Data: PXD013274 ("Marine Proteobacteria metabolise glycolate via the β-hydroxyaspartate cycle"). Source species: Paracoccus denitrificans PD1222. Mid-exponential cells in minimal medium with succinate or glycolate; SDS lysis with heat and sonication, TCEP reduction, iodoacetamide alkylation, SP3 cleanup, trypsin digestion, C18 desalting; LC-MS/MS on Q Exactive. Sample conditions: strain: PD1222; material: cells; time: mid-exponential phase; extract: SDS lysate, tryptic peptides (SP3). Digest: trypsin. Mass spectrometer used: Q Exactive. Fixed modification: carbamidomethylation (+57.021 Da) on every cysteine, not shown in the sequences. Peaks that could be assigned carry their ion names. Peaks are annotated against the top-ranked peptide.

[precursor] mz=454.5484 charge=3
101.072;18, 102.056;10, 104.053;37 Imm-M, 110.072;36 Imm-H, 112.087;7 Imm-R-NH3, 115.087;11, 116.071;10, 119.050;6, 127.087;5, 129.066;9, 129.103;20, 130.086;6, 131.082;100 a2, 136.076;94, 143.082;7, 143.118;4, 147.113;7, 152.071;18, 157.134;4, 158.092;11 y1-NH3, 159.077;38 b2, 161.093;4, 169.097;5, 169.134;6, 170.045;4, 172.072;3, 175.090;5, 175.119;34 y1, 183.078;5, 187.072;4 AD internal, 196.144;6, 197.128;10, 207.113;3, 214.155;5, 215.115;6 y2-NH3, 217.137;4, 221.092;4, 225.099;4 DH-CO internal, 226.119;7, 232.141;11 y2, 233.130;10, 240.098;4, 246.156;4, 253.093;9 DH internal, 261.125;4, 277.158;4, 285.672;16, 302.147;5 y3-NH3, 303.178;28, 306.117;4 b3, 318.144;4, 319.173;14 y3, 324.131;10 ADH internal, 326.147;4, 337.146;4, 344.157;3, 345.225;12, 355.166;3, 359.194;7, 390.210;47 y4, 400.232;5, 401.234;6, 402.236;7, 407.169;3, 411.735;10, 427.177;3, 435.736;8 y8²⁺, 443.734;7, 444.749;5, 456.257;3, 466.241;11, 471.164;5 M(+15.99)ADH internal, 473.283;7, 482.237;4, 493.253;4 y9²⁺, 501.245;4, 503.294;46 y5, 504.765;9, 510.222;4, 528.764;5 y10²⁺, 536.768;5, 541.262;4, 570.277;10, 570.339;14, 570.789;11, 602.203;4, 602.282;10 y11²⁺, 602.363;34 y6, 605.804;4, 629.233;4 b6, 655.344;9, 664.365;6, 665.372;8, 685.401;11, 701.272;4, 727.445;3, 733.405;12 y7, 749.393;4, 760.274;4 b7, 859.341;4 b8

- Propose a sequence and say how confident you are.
  SAM(+15.99)ADHMVIASGR
Confidence: 85%
Runners-up: SAMADHM(+15.99)VIASGR 15%
The doubt is over which residue is modified.
Likely also present: NTQPYGEPQLGR, charge 3, m/z 453.89; its peaks: 344.157 [b3], 345.225 [y3], 473.283 [y4], 570.339 [y5]